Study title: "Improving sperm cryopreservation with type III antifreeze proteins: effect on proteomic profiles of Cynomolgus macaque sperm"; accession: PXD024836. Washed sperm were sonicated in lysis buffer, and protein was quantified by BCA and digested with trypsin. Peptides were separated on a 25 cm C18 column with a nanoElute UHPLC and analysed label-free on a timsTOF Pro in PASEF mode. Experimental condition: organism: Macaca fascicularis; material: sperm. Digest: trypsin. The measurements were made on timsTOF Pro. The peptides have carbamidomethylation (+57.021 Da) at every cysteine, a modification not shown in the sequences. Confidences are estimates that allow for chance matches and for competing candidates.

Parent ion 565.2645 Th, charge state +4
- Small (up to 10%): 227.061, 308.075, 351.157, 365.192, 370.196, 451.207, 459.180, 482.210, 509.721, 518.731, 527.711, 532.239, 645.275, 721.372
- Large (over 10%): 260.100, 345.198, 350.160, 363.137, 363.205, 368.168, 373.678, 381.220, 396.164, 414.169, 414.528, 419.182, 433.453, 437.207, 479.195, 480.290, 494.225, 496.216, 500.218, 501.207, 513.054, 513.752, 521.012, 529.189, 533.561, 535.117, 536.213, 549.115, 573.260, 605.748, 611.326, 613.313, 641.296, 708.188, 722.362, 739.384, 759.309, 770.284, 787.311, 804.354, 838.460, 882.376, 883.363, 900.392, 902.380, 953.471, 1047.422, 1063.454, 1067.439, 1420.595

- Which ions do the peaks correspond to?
  381.220 -> y(3); 480.290 -> y(4); 611.326 -> y(5); 739.384 -> y(6); 370.196 -> y(6)++; 838.460 -> y(7); 953.471 -> y(8); 260.100 -> b(2); 536.213 -> b(4); 787.311 -> b(6); 900.392 -> b(7); 1063.454 -> b(8); 532.239 -> b(8)++; 1420.595 -> b(11); 722.362 -> y(6)-NH3; 770.284 -> b(6)-NH3; 882.376 -> b(7)-H2O; 883.363 -> b(7)-NH3; 365.192 -> HNI internal; 368.168 -> MVH internal; 396.164 -> FEH-H2O internal; 414.169 -> FEH internal

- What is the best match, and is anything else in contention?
  CVFEHNIYLEDVQMVHPK
Match confidence: very high, 99%
Alternatives: none